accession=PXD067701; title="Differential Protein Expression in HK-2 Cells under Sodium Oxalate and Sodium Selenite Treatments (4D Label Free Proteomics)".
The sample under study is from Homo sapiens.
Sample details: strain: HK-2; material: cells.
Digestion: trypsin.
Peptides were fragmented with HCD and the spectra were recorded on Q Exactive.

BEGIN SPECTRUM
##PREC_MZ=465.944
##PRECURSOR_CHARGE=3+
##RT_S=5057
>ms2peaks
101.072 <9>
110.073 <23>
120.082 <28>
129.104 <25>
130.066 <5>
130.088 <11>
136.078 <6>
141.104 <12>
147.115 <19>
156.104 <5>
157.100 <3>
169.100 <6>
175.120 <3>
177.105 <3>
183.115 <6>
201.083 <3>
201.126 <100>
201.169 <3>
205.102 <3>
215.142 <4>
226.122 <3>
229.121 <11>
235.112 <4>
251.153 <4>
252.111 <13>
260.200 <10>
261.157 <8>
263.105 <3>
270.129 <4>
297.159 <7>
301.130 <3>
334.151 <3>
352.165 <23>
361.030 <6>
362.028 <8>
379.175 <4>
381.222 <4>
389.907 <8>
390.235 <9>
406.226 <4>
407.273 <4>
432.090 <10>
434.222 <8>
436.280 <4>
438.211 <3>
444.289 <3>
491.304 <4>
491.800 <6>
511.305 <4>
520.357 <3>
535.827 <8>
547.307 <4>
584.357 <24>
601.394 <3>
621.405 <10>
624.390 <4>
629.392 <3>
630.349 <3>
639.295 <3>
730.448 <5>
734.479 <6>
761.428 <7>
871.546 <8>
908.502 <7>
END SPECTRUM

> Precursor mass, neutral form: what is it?
The calculation (m/z − 1.00728) × 3 returns 1394.810 Da.

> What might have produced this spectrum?
DIPAQHITLFLK
How sure: secure

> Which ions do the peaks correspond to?
Q immonium (101.072), H immonium (110.073), F immonium (120.082), y1-H2O (129.104), y1-NH3 (130.088), int(PA-CO) (141.104), y1 (147.115), int(PA) (169.100), a2 (201.126), int(IT) (215.142), b2 (229.121), int(HI) (251.153), y2 (260.200), int(PAQ) (297.159), y10^3 (389.907), y3 (407.273), int(PAQH) (434.222), y7^2 (436.280), y8-H2O^2 (491.304), y8-NH3^2 (491.800), y4 (520.357), y9^2 (535.827), int(PAQHI) (547.307), y10^2 (584.357), y5 (621.405), y6 (734.479), y7 (871.546)